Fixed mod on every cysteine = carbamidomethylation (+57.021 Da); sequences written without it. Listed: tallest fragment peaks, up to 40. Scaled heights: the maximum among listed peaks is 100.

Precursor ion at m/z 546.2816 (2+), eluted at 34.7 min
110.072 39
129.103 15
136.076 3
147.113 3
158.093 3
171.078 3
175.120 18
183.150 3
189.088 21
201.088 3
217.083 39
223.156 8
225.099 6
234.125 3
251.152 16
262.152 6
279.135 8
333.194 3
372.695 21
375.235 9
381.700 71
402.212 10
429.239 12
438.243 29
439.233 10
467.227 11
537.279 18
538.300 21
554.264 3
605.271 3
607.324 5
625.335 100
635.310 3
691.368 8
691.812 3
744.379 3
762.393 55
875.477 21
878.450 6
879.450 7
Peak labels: y1+ (175.120) | y2+ (262.152) | y3+ (375.235) | y4+ (538.300) | y5+ (625.335) | y6+ (762.393) | y6++ (381.700) | y7+ (875.477) | y7++ (438.243) | b2+ (217.083) | b4+ (467.227) | b5+ (554.264) | y1-NH3+ (158.093) | y5-H2O+ (607.324) | y6-H2O+ (744.379) | y6-H2O++ (372.695) | y7-H2O++ (429.239) | a2+ (189.088) | a4+ (439.233) | prec-H2O++ (537.279) | LH-CO internal (223.156) | HS internal (225.099) | LH internal (251.152) | imm H (110.072) | imm Y (136.076)
Best match: SELHSYLSR
Probability: 99%
Competing matches: none close
PTMs: none; Elemental formula: C47H74N14O16; Error: +7.3 ppm; Bonds covered: 7 of 8; Observed mass: 1090.549 Da; Residues whose order the peaks leave open: S1-E2

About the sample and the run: The sample was prepared from Homo sapiens. Fragmentation | HCD.